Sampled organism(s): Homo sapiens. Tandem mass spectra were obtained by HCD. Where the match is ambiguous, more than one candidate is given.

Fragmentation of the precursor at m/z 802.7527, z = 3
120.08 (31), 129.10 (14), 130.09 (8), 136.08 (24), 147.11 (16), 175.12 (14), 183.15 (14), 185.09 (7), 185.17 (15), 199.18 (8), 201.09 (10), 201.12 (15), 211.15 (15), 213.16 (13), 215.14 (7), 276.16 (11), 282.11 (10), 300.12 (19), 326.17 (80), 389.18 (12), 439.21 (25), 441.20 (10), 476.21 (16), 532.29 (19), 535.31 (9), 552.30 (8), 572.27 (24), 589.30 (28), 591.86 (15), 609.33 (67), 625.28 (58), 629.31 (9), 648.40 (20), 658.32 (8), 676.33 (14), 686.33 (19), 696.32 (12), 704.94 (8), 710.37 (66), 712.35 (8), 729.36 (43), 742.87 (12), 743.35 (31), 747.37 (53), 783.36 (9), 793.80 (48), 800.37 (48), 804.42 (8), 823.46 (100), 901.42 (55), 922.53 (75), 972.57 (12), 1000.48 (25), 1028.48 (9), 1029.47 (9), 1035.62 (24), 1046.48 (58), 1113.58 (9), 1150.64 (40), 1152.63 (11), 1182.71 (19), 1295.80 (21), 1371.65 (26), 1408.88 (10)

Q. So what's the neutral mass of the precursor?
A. Using (m/z − 1.00728) × 3, the mass is 2405.236 Da.

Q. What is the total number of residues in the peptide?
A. Number of residues: 22.

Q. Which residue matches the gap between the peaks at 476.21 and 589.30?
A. For a gap of 113.09, the match is leucine or isoleucine (L/I), with residue mass 113.08.

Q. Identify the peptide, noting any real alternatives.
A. SPYQLSAPSDPLDIVITGLYEK
How sure: near certain

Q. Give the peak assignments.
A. y1-H2O at 129.10 | y1-NH3 at 130.09 | Imm-Y at 136.08 | y1 at 147.11 | int. PL-CO at 183.15 | b2 at 185.09 | int. IV-CO at 185.17 | int. LS at 201.12 | int. PL at 211.15 | int. IV at 213.16 | int. IT at 215.14 | y2 at 276.16 | int. PSD-H2O at 282.11 | int. PSD at 300.12 | int. DPL at 326.17 | int. PYQ at 389.18 | int. DPLD at 441.20 | b4 at 476.21 | y4 at 552.30 | b5-NH3 at 572.27 | b5 at 589.30 | y5 at 609.33 | int. PSDPLD at 625.28 | b6-H2O at 658.32 | b6 at 676.33 | y6 at 710.37 | b7-H2O at 729.36 | b7 at 747.37 | y7 at 823.46 | y8 at 922.53 | y9 at 1035.62 | b10 at 1046.48 | y10 at 1150.64 | b13 at 1371.65

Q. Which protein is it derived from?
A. Killer cell immunoglobulin-like receptor 2DL2 (KIR2DL2, P43627), residues 107 to 128; it is shared, with other genes numbering 4.